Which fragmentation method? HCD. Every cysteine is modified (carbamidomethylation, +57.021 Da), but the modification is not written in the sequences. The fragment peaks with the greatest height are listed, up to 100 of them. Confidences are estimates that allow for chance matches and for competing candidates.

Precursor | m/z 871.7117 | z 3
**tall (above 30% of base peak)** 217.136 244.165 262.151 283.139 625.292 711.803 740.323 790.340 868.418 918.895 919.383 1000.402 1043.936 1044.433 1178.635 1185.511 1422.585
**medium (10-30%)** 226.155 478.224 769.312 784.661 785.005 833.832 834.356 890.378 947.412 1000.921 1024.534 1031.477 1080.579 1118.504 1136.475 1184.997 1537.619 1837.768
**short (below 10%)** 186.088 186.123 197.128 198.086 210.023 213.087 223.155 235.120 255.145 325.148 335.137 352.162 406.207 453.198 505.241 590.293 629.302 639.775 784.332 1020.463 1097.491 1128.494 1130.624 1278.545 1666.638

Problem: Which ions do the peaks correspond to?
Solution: 262.151 y2; 478.224 y4; 625.292 y5; 740.323 y6; 868.418 y7; 1031.477 y8; 1118.504 y9; 1278.545 y10; 639.775 y10²⁺; 1422.585 y12; 711.803 y12²⁺; 1537.619 y13; 769.312 y13²⁺; 1666.638 y14; 833.832 y14²⁺; 890.378 y15²⁺; 918.895 y16²⁺; 1000.402 y17²⁺; 1043.936 y18²⁺; 1136.475 y20²⁺; 1184.997 y21²⁺; 790.340 y21³⁺; 217.136 a2; 186.088 GQ internal; 283.139 PGQ internal; 1044.433 y18²⁺ M+1

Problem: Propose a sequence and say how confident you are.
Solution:
1) IMPGQSYGLEDGSCSYKDFSESR, probability 0.99